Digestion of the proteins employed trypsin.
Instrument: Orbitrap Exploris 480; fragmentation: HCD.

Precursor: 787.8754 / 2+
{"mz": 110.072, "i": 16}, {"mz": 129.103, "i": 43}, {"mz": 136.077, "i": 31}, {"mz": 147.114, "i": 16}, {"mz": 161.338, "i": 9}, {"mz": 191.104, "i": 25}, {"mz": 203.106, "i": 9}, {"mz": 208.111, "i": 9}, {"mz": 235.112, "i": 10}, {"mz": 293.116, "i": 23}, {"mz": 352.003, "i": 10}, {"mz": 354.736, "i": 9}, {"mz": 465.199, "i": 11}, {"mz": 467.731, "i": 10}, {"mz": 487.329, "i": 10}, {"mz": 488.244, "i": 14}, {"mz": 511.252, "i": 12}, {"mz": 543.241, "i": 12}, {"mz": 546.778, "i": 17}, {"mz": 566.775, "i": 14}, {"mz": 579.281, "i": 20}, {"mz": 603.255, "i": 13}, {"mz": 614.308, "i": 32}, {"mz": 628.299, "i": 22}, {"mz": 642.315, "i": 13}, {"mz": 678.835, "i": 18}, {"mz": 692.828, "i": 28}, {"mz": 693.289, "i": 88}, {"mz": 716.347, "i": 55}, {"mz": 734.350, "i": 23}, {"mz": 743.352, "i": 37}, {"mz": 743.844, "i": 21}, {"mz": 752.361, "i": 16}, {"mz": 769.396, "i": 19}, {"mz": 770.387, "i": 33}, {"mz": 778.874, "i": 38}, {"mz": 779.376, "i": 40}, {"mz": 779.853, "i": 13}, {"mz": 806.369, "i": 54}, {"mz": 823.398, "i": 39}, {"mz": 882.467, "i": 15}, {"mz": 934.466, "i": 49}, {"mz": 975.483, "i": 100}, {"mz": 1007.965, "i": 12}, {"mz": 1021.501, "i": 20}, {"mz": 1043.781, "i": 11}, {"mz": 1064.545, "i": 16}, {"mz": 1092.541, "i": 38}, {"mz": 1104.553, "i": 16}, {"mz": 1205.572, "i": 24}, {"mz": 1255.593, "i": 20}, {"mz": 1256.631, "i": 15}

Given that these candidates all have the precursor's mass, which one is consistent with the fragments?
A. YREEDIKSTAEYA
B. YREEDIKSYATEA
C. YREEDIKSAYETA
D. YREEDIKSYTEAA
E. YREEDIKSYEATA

C; YREEDIKSAYETA.

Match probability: 85%
Competing matches: YEREDIKSAYETA [10%]
What each peak is (best match): 191.104 y2 +TA, 882.467 y8, 693.289 b5, 806.369 b6 +I, 934.466 b7 +K, 467.731 b7^2, 1021.501 b8 +S, 511.252 b8^2, 1092.541 b9 +A, 546.778 b9^2, 1255.593 b10 +Y, 628.299 b10^2, 692.828 b11^2 +E, 743.352 b12^2 +T, 465.199 y4-H2O, 752.361 y7-NH3, 734.350 b12-H2O^2, 1064.545 a9, 778.874 precursor-H2O^2, 779.376 precursor-NH3^2, 293.116 internal-YE, 136.077 Y immonium